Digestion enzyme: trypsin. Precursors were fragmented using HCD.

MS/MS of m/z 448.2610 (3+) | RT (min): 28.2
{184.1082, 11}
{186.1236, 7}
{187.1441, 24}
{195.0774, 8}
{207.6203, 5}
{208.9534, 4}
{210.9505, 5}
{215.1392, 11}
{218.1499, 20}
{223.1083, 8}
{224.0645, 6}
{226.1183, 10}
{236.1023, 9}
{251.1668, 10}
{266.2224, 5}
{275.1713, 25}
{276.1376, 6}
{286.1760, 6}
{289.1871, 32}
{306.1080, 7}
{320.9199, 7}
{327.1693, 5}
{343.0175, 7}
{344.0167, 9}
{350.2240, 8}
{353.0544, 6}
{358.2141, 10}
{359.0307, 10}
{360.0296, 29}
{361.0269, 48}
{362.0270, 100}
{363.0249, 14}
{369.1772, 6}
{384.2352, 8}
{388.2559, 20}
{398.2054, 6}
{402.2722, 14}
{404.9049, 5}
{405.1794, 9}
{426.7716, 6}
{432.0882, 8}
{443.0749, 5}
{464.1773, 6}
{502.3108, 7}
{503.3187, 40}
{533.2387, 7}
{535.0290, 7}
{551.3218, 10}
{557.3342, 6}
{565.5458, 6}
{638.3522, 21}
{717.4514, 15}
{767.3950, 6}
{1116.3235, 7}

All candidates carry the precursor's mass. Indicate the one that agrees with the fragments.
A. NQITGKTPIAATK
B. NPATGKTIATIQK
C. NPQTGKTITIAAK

(C)
Matched b and y ions: 1 for A, 2 for B and 6 for C.

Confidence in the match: 99%
Peak identities:
ion	m/z
y5+	503.3187
y3+	289.1871
y2+	218.1499
y7+	717.4514
y4+	402.2722
a2+	184.1082
y7-H2O++	350.2240
b2-NH3+	195.0774
y10++	502.3108
y11-H2O++	557.3342
int(TIA)	286.1760
int(PQT)	327.1693